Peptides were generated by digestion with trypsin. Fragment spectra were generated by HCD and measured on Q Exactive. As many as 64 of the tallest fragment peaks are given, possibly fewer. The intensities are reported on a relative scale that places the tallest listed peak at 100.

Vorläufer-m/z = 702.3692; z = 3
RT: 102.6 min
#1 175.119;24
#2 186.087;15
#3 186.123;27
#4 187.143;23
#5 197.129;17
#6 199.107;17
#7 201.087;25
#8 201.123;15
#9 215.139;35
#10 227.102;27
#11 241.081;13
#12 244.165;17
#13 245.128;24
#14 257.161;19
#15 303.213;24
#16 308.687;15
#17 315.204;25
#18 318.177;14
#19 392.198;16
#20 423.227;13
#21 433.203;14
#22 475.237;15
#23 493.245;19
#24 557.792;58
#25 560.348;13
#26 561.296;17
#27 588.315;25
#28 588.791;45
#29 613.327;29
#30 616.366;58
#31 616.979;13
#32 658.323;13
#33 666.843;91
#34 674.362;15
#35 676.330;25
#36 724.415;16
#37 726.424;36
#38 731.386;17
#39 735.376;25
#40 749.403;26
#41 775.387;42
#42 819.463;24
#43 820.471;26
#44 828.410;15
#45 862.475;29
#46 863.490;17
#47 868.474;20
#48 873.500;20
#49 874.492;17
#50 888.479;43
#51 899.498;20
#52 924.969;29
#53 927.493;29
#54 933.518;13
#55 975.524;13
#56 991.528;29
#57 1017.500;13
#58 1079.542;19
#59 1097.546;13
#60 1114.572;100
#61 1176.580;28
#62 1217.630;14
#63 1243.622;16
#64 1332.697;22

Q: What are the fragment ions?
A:
b3	257.16
y3	318.18
PFF internal	392.20
b8-17^2	423.23
y4	433.20
PFFT internal	493.25
y10^2	557.79
y5	561.30
y6-18	658.32
y6	676.33
b7-18	731.39
PFFTIE internal	735.38
b7	749.40
y7	775.39
b8	862.48
y8	888.48
y16^2	924.97
b9	991.53
y10-17	1097.55
y10	1114.57
b11	1217.63
y11	1243.62

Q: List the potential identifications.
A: AGKPFFTIEPEIVDKDGNK (confident)